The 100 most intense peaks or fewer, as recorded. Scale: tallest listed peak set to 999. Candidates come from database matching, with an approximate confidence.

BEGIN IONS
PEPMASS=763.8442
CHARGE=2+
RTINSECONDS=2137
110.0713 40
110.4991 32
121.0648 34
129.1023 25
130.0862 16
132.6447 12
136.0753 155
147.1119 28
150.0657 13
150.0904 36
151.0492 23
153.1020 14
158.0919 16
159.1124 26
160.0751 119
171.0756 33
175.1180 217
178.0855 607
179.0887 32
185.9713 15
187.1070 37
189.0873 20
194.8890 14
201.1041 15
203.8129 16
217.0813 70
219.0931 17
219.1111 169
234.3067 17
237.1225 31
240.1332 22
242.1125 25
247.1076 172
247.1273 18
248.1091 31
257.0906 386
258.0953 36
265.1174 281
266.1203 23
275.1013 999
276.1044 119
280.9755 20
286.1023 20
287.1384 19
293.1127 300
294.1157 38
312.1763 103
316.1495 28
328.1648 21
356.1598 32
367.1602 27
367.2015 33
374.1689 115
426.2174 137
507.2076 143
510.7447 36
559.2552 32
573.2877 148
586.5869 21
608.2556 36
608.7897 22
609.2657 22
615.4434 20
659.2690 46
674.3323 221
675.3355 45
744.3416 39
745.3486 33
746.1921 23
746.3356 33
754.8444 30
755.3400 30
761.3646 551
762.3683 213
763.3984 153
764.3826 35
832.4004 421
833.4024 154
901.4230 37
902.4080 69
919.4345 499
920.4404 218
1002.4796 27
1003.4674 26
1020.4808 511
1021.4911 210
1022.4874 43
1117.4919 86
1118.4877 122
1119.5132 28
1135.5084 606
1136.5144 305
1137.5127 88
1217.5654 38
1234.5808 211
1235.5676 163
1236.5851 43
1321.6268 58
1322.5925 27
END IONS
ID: (+42.01)-YSVDTSASTFNHR, probability 99%
Calculated mass: 1525.6797 Da | Precursor mass error: -3.9 ppm | Intensity explained: 80% | Protein match: Sex comb on midleg-like protein 4 (SCML4, Q8N228) | Location: 246-258 | Organism: Homo sapiens | Neutral mass: 1525.674 Da
Explained peaks: [(275.1013, "b2-H2O"), (178.0855, "a1"), (1135.5084, "y10"), (761.3646, "y6"), (1020.4808, "y9"), (919.4345, "y8"), (832.4004, "y7"), (1136.5144, "y10 isotope"), (293.1127, "b2"), (265.1174, "a2"), (674.3323, "y5"), (920.4404, "y8 isotope"), (175.1180, "y1"), (762.3683, "y6 isotope"), (1234.5808, "y11"), (1021.4911, "y9 isotope"), (136.0753, "immonium Y"), (833.4024, "y7 isotope"), (573.2877, "y4"), (507.2076, "b4"), (426.2174, "y3"), (1118.4877, "y10-NH3"), (276.1044, "b2-H2O isotope"), (374.1689, "b3-H2O"), (312.1763, "y2"), (1137.5127, "y10 2nd isotope"), (1117.4919, "y10-H2O"), (217.0813, "internal-DT"), (902.4080, "y8-NH3"), (675.3355, "y5 isotope"), (1022.4874, "y9 2nd isotope"), (110.0713, "immonium H"), (744.3416, "y6-NH3"), (294.1157, "b2 isotope"), (187.1070, "internal-SV"), (901.4230, "y8-H2O"), (510.7447, "y9++"), (608.2556, "b5"), (745.3486, "y6-NH3 isotope"), (171.0756, "internal-TS-H2O"), (179.0887, "a1 isotope"), (559.2552, "y10-H2O++"), (755.3400, "precursor-H2O++ isotope"), (754.8444, "precursor-H2O++"), (316.1495, "internal-VDT"), (1002.4796, "y9-H2O"), (159.1124, "internal-SV-CO"), (1003.4674, "y9-NH3"), (266.1203, "a2 isotope"), (608.7897, "y11-H2O++"), (189.0873, "internal-TS"), (158.0919, "y1-NH3")]

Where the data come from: The material is from Homo sapiens. The digesting enzyme was trypsin. Fragmentation = HCD.